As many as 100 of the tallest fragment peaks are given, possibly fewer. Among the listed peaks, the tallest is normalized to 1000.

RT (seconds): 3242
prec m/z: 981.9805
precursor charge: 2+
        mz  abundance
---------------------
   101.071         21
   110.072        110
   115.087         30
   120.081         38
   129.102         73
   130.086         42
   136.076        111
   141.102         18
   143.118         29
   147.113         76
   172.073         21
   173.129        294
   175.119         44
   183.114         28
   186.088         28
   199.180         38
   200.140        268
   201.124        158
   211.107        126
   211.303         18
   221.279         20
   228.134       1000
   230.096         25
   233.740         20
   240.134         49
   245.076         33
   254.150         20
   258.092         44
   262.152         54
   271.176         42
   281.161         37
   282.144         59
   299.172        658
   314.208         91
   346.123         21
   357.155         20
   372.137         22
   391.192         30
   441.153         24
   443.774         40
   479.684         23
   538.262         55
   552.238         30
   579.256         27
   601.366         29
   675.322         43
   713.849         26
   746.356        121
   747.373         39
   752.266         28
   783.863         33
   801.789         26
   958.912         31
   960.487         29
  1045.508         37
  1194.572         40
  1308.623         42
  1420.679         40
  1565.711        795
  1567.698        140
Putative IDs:
#1 NLAVPC(cam)NSFTLAHFESR	confident
Modifications: carbamidomethylation on C6 | Molecular formula: C86H131N25O26S | Theoretical neutral mass: 1961.9418 Da | Precursor error: +2.4 ppm | Intensity explained: 66% | Cleavages seen: 12 of 16 | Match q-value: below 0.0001 | Observed mass: 1961.946 Da | Order taken from the database: N1-L2, P5-C6, S8-F9, T10-L11
Peak identities: immonium H at 110.072, immonium F at 120.081, y1 at 175.119, a2 at 200.140, b2-NH3 at 211.107, b2 at 228.134, int PC(cam)-CO at 230.096, int PC(cam) at 258.092, y2 at 262.152, a3 at 271.176, b3-H2O at 281.161, b3-NH3 at 282.144, b3 at 299.172, y3 at 391.192, y4 at 538.262, y5 at 675.322, y6 at 746.356, y8 at 960.487, y10 at 1194.572, y11 at 1308.623, y13 at 1565.711

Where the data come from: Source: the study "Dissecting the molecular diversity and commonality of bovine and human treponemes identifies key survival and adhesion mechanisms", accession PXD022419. The sample: material: cell pellet. The proteins had been digested by trypsin. For these measurements the instrument was Q Exactive.